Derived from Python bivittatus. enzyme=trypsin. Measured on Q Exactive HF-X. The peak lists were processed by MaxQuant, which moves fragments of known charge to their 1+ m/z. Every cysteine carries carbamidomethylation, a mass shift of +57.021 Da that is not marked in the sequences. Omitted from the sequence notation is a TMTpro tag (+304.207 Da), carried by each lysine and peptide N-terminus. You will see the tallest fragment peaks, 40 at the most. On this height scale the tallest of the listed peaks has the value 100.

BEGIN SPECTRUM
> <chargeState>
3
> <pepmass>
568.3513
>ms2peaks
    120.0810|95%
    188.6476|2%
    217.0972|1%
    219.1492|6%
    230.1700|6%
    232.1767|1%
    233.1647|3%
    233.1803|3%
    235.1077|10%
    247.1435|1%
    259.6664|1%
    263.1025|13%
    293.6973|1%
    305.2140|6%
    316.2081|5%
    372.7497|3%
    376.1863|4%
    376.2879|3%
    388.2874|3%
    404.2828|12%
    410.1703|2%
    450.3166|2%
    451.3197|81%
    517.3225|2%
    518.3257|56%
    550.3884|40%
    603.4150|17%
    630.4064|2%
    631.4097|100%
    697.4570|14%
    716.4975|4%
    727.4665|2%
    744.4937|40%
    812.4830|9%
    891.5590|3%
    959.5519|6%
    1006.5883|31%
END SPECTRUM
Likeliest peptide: VNLLFDFVK
P(correct): 0.99
Other candidates: -
Modified residues: only the fixed ones; Calculated monoisotopic mass: 1702.0315 Da; Bonds covered: 8 of 8; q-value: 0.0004; Source protein: Eukaryotic translation initiation factor 5 (EIF5, A0A9F2R0N8); Protein positions: 240-248; Neutral mass: 1702.032 Da
Assigned peaks: y1 (451.3197), y2 (550.3884), y3 (697.4570), y4 (812.4830), y5 (959.5519), b1 (404.2828), b2 (518.3257), b3 (631.4097), b4 (744.4937), b5 (891.5590), b6 (1006.5883), b4-NH3 (727.4665), a1 (376.2879), a3 (603.4150), a4 (716.4975), internal FV-CO (219.1492), internal FD-CO (235.1077), internal FV (247.1435), internal FD (263.1025), internal LFD (376.1863), internal FDF (410.1703), imm(F) (120.0810), tag ion (305.2140)